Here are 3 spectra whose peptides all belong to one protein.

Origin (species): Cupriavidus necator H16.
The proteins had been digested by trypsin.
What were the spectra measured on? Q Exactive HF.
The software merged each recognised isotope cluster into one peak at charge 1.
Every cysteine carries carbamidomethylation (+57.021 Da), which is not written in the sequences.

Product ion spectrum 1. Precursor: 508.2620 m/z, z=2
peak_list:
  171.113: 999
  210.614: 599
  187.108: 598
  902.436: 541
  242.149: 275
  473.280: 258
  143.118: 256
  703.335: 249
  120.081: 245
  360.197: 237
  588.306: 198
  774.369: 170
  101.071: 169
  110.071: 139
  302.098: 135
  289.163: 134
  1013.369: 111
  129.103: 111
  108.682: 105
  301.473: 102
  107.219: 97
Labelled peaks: 289.163 [y3 +GGR] | 360.197 [y4 +A] | 473.280 [y5 +L] | 588.306 [y6 +D] | 703.335 [y7 +D] | 774.369 [y8 +A] | 902.436 [y10 +GA] | 171.113 [b2 +IG] | 242.149 [b3 +A] | 143.118 [a2] | 302.098 [ADD internal]
Leading candidate: IGAADDLAGGR
Probability: 99%
Could also be: nothing close

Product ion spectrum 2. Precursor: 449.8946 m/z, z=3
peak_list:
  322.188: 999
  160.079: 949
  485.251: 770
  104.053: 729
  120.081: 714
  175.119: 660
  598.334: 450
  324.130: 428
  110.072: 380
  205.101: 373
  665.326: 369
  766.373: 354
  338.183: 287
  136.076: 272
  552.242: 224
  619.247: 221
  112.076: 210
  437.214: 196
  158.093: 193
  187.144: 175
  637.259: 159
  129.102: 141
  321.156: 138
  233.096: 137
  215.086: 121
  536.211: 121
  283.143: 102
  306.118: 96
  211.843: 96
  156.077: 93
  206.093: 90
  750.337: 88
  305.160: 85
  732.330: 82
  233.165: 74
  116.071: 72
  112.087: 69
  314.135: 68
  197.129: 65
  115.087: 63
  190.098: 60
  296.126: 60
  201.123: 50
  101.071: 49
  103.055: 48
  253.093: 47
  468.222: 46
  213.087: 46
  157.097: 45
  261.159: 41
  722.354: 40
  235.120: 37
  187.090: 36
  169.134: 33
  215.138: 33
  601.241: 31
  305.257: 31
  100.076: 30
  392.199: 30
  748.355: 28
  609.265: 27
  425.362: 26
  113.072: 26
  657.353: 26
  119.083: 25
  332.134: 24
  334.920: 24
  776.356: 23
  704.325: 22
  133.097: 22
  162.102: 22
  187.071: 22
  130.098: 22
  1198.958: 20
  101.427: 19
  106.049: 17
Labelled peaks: 175.119 [y1 +R] | 338.183 [y2 +Y] | 485.251 [y3 +F] | 598.334 [y4 +L] | 187.071 [b2 +AD] | 324.130 [b3 +H] | 536.211 [b5 +PD] | 637.259 [b6 +T] | 750.337 [b7 +L] | 158.093 [y1-17] | 321.156 [y2-17] | 468.222 [y3-17] | 306.118 [b3-18] | 619.247 [b6-18] | 732.330 [b7-18] | 609.265 [a6] | 187.144 [TL-28 internal] | 197.129 [TL-18 internal] | 213.087 [PD internal] | 215.138 [TL internal] | 233.165 [LF-28 internal] | 235.120 [HP internal] | 253.093 [DH internal] | 261.159 [LF internal] | 296.126 [PDT-18 internal] | 314.135 [PDT internal] | 110.072 [imm H] | 112.087 [imm R-17] | 120.081 [imm F] | 136.076 [imm Y]
Leading candidate: ADHPDTLLFYR
Probability: 99%
Could also be: nothing close

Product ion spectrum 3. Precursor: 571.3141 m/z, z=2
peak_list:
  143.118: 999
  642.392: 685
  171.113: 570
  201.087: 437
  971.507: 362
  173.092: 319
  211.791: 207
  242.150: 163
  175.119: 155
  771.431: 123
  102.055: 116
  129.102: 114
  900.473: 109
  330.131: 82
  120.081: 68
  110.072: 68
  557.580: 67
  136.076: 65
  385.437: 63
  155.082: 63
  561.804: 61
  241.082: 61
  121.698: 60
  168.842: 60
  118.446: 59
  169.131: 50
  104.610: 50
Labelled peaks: 175.119 [y1 +R] | 642.392 [y6] | 771.431 [y7 +E] | 900.473 [y8 +E] | 971.507 [y9 +A] | 171.113 [b2 +AV] | 242.150 [b3 +A] | 143.118 [a2] | 155.082 [AT-18 internal] | 173.092 [AT internal] | 201.087 [AE internal] | 330.131 [AEE internal] | 102.055 [imm E]
Leading candidate: AVAEEPATVVR
Probability: 99%
Could also be: nothing close

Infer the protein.
DNA mismatch repair protein MutS (mutS, Q0KCC0).

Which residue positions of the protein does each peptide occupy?
ADHPDTLLFYR (33-43), AVAEEPATVVR (424-434), IGAADDLAGGR (674-684).

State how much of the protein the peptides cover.
33 of the 899 residues, or 4%.